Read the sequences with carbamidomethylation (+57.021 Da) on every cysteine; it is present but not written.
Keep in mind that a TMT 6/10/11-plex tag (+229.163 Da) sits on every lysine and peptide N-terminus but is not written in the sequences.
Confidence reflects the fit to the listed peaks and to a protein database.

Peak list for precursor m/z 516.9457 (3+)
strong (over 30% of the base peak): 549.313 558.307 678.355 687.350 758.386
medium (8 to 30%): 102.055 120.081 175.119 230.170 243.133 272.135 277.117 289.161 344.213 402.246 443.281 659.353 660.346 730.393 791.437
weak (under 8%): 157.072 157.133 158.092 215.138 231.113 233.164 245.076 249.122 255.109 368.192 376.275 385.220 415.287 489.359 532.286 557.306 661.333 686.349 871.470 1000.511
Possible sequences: {"NVDEAIEFINR": 0.99}
Molecular formula: C65[13C]4H110N17[15N]O22 | Monoisotopic mass: 1547.8147 Da | Backbone bonds with an ion: 10 of 10
Annotation:
102.055: imm E
120.081: imm F
158.092: y1-NH3
175.119: y1
215.138: IE-CO internal
230.170: intact tag
243.133: IE internal
245.076: DE internal
249.122: EF-CO internal
272.135: y2-NH3
277.117: EF internal
289.161: y2
344.213: b1
385.220: y3-NH3
402.246: y3
415.287: a2
443.281: b2
532.286: y4-NH3
549.313: y4
558.307: b3
659.353: a4
660.346: y5-H2O
661.333: y5-NH3
678.355: y5
687.350: b4
730.393: a5
758.386: b5
791.437: y6
871.470: b6
1000.511: b7

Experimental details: The biological source of the sample is Gallus gallus. The sample: strain: specific-pathogen-free chicken; material: bursa of Fabricius; fraction: 8. Protease: trypsin. Acquisition: HCD on Q Exactive Plus.